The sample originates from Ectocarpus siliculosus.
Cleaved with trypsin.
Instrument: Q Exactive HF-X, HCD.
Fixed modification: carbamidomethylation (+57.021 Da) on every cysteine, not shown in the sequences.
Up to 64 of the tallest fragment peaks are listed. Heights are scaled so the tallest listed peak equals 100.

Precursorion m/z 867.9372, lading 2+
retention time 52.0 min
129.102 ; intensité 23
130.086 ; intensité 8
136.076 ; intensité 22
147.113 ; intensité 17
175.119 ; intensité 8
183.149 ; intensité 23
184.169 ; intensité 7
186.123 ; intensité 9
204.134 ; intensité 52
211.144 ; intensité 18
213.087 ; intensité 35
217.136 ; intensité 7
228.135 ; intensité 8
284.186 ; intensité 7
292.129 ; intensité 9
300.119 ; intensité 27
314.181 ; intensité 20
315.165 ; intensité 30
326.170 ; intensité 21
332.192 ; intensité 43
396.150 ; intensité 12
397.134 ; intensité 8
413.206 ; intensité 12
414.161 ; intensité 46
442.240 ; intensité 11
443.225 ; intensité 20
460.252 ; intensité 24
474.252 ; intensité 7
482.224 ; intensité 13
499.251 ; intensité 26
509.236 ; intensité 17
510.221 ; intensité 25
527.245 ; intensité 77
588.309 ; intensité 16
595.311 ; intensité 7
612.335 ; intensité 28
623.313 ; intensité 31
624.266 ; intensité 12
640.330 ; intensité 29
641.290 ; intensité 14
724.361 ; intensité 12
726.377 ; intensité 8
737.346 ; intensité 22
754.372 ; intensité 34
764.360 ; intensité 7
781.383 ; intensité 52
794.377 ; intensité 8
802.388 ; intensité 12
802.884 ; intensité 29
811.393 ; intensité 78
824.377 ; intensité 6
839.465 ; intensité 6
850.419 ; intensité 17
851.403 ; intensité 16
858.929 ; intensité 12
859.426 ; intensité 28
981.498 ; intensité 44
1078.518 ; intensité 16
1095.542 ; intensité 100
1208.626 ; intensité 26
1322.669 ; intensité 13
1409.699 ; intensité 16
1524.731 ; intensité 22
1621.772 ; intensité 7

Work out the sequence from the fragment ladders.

The precursor sits at m/z 867.9372 with charge 2+, so the neutral mass is 1733.860 Da.

For the y series, read from the C-terminus and start from water plus a proton (19.018):
y1 147.113: +128.095 = K
y2 204.134: +57.021 = G
y3 332.192: +128.058 = Q
y4 460.252: +128.060 = Q
y5 623.313: +163.061 = Y
y6 724.361: +101.048 = T
y7 781.383: +57.022 = G
y9 981.498: +200.115 = a gap that may be L/I + S, or T + V (this step gives no order)
y10 1095.542: +114.044 = N
y11 1208.626: +113.084 = L/I
y12 1322.669: +114.043 = N
y13 1409.699: +87.030 = S
y14 1524.731: +115.032 = D
y15 1621.772: +97.041 = P
How far from the last y ion to MH+? 113.10 = L/I

The b ladder begins at 1.007 (a proton) and is read from the N-terminus:
b2 211.144: +210.137 = a gap that may be L/I + P (this step gives no order)
b3 326.170: +115.026 = D
b4 413.206: +87.036 = S
b5 527.245: +114.039 = N
b6 640.330: +113.085 = L/I
b7 754.372: +114.042 = N

Reading, N- to C-terminus: LPDSNLN[gap 200.115]GTYQQGK (unresolved stretches are given as masses). L = Leu or Ile.

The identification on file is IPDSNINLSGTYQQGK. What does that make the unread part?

200.115 = LS (calculated 200.116)
Whole peptide: calculated 1733.858 Da, measured 1733.860.

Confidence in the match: 98%
Peak annotations: y1-H2O 129.102, y1-NH3 130.086, Imm-Y 136.076, y1 147.113, a2 183.149, y2-H2O 186.123, y2 204.134, b2 211.144, PD internal 213.087, NI internal 228.135, YQ internal 292.129, PDS internal 300.119, y3-H2O 314.181, y3-NH3 315.165, b3 326.170, y3 332.192, b4 413.206, PDSN internal 414.161, y4-H2O 442.240, y4-NH3 443.225, y4 460.252, a5 499.251, b5-H2O 509.236, b5-NH3 510.221, b5 527.245, a6 612.335, y5 623.313, b6 640.330, PDSNIN internal 641.290, y6 724.361, a7 726.377, b7-NH3 737.346, b7 754.372, y7-NH3 764.360, y7 781.383, y15-H2O²⁺ 802.388, y15-NH3²⁺ 802.884, y15²⁺ 811.393, p-H2O²⁺ 858.929, p-NH3²⁺ 859.426, y9 981.498, y10-NH3 1078.518, y10 1095.542, y11 1208.626, y12 1322.669, y13 1409.699, y14 1524.731, y15 1621.772